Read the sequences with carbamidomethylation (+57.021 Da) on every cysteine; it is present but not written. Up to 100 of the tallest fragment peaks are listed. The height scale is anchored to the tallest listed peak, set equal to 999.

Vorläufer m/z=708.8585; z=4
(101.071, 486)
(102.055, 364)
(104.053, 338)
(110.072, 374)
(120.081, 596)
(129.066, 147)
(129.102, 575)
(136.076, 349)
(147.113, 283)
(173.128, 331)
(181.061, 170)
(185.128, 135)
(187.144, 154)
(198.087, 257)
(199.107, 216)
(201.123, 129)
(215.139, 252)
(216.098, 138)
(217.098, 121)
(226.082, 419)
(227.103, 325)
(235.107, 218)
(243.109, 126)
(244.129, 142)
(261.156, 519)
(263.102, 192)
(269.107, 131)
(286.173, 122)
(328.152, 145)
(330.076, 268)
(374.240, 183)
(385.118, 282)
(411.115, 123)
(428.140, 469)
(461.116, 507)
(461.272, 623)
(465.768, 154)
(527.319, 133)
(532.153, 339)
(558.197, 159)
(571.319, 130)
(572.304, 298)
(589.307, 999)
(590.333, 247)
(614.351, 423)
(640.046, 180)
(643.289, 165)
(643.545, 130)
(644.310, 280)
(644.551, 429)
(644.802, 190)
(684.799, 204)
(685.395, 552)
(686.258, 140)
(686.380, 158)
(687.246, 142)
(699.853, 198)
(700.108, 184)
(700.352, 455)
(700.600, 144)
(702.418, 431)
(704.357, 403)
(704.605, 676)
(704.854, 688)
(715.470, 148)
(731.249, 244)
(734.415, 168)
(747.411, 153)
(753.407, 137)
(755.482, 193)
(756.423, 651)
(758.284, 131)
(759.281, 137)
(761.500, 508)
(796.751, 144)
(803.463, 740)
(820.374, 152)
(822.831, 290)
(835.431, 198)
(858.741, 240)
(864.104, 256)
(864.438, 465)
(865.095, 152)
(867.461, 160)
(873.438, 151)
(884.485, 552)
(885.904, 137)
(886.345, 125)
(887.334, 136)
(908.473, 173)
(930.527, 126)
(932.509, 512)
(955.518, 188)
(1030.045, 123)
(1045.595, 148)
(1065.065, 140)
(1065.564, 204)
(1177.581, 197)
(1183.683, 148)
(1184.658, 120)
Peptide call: QNSDMQAELQKKQEELETLQSINK (highly likely, 90%)
Modifications: none
Precursor error: +2.7 ppm
From protein: Calcium-binding and coiled-coil domain-containing protein 2 (CALCOCO2, Q13137)
Position in protein: 169-192
Annotation:
a1: 101.071
E immonium: 102.055
M immonium: 104.053
y1-H2O: 129.102
y1: 147.113
b2-NH3: 226.082
b2: 243.109
y2-NH3: 244.129
y2: 261.156
y3: 374.240
b4-NH3: 428.140
y4: 461.272
b5-H2O: 558.197
y5-H2O: 571.319
y5-NH3: 572.304
y6-NH3: 685.395
b6-H2O: 686.258
b6-NH3: 687.246
y6: 702.418
prec-H2O++++: 704.357
prec-NH3++++: 704.605
prec-NH3++++ isotope: 704.854
b7-NH3: 758.284
y20+++: 796.751
y7: 803.463
y22+++: 864.104
y22+++ isotope: 864.438
b15-NH3++: 885.904
y8: 932.509
y9: 1045.595

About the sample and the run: Sampled organism(s): Homo sapiens. Recorded for this sample: extract: whole proteome; method: triplex SILAC (light/medium/heavy), basic reversed-phase fractionation, Q Exactive; silac mix: light DMSO, medium lenalidomide 1 uM, heavy lenalidomide 10 uM; fraction: 03. Digested with trypsin. Fragmentation technique: HCD.